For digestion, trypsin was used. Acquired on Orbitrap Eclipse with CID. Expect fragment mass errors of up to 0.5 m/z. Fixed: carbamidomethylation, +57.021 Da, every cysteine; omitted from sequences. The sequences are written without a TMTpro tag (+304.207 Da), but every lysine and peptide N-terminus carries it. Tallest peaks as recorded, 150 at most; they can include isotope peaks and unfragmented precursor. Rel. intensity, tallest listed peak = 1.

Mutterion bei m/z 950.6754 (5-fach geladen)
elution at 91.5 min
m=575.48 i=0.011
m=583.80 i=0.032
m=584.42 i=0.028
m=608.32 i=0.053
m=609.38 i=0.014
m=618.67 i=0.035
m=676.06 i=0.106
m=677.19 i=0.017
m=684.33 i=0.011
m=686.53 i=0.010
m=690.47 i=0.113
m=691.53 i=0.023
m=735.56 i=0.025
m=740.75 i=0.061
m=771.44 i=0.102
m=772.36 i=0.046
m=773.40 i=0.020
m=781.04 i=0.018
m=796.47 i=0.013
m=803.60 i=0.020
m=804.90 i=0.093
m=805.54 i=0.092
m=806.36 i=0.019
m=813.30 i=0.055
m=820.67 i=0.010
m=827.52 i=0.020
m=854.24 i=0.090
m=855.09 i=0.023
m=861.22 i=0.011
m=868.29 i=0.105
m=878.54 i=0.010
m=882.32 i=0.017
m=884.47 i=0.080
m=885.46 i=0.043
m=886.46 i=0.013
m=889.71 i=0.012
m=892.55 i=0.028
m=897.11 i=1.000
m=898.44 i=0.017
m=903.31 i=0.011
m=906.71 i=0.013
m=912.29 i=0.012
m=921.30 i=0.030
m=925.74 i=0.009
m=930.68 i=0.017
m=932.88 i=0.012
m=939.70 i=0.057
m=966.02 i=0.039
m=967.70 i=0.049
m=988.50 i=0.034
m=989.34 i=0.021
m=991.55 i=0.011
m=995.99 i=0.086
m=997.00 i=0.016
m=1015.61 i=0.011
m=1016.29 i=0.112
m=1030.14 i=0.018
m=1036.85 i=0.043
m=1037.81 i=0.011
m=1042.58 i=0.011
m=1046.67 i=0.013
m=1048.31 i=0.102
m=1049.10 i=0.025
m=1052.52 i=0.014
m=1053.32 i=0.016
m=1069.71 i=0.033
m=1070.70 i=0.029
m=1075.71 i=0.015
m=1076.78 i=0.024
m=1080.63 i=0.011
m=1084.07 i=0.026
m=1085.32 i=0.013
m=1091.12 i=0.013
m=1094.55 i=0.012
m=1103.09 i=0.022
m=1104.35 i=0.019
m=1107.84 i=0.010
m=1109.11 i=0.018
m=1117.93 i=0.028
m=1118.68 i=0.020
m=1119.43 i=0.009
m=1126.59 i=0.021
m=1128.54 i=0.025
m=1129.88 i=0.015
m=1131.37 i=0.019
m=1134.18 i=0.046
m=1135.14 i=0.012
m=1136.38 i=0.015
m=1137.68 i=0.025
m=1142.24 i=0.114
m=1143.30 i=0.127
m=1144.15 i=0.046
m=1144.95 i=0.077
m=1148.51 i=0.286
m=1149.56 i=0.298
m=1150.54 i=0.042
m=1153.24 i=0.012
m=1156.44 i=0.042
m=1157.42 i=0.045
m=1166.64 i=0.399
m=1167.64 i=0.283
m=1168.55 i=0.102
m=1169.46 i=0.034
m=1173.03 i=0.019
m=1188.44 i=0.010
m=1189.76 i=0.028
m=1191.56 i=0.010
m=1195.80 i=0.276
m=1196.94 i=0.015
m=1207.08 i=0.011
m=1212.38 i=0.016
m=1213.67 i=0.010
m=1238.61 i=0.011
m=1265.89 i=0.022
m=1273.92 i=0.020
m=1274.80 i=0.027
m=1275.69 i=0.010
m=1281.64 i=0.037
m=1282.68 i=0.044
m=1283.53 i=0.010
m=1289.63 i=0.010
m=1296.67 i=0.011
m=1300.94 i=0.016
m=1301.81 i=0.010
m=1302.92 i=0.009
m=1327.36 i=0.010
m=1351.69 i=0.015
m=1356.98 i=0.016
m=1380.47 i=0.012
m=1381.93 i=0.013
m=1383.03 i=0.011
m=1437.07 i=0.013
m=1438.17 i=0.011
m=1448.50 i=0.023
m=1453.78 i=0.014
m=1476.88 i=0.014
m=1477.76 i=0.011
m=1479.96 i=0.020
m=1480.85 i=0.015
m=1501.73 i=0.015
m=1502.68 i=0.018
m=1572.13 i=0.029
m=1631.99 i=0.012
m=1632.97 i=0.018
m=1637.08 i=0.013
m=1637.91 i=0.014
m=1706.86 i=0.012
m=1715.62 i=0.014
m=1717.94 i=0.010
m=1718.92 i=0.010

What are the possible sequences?
AAQDIKDEEPGDLGRPKPECEGYDPNALYCICR
Confidence: 99%

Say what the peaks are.
y4+ (608.32), y4+ isotope (609.38), b7++ (676.06), b4+ (690.47), b4+ isotope (691.53), y5+ (771.44), y5+ isotope (772.36), b5+ (803.60), b9++ (804.90), y6+ (884.47), y6+ isotope (885.46), b12++ (939.70), b13++ (995.99), y24+++ (1048.31), y8+ (1069.71), b16-H2O++ (1142.24), y9-NH3+ (1149.56), y9-NH3+ isotope (1150.54), y9+ (1166.64), y9+ isotope (1167.64), y10+ (1281.64), b8+ (1479.96), b8+ isotope (1480.85)